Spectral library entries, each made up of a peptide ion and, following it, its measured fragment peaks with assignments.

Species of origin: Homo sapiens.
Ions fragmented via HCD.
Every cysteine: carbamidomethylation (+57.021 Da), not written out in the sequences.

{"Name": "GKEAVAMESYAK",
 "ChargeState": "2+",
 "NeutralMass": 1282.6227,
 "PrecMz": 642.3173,
 "mz_values": [110.071, 129.102, 130.086, 136.075, 143.117, 147.113, 155.081, 166.061, 169.097, 173.092, 175.119, 183.113, 186.123, 198.191, 199.107, 199.182, 200.139, 201.086, 201.123, 209.140, 210.533, 211.119, 213.085, 215.138, 218.150, 225.100, 226.119, 227.102, 230.113, 237.080, 237.136, 244.128, 244.165, 251.149, 255.018, 256.002, 258.143, 265.075, 273.029, 274.014, 276.165, 279.018, 284.008, 292.165, 297.029, 297.156, 315.039, 315.166, 341.182, 357.178, 369.174, 371.190, 381.212, 383.147, 386.202, 428.138, 437.250, 449.719, 453.977, 455.969, 462.228, 465.960, 468.245, 471.987, 479.966, 483.983, 485.158, 485.271, 491.745, 496.990, 497.982, 507.970, 510.995, 511.173, 520.995, 528.258, 529.187, 539.005, 596.266, 597.281, 599.292, 614.371, 624.263, 624.810, 625.309, 632.849, 633.312, 633.808, 649.326, 712.368, 728.332, 764.354, 766.332, 799.361, 898.434, 969.461, 1001.538, 1054.533, 1055.526, 1098.514],
 "intensity_values": [14, 50, 4, 16, 2, 10, 2, 2, 9, 2, 12, 3, 30, 2, 3, 2, 8, 2, 10, 3, 2, 2, 2, 2, 3, 2, 2, 3, 2, 3, 2, 3, 4, 3, 3, 7, 2, 13, 3, 12, 8, 3, 35, 3, 18, 9, 100, 10, 3, 2, 2, 2, 3, 2, 8, 7, 3, 2, 7, 2, 8, 2, 10, 36, 4, 2, 3, 4, 2, 27, 2, 11, 4, 37, 10, 3, 12, 10, 3, 7, 10, 2, 4, 4, 4, 8, 25, 29, 18, 6, 8, 3, 2, 36, 34, 22, 3, 7, 7, 24],
 "ion": ["", "y1-H2O", "y1-NH3", "imm. Y", "", "y1", "", "", "b2-NH3", "", "", "", "b2", "", "", "", "y2-H2O", "", "y2-NH3", "", "", "", "", "", "y2", "", "", "", "", "", "", "", "", "", "", "", "", "", "", "", "", "", "", "", "", "b3-H2O", "", "b3", "", "", "b4-NH3", "internal EAVA", "y3", "", "b4", "", "", "y8++", "", "", "", "", "y4", "", "", "", "", "b5", "", "", "", "", "", "", "", "", "", "", "", "y5", "", "", "", "", "", "", "precursor-H2O++", "precursor-NH3++", "", "", "y6", "", "", "y7", "y8", "y9", "", "", "", "y10"]}
Certainty: 99%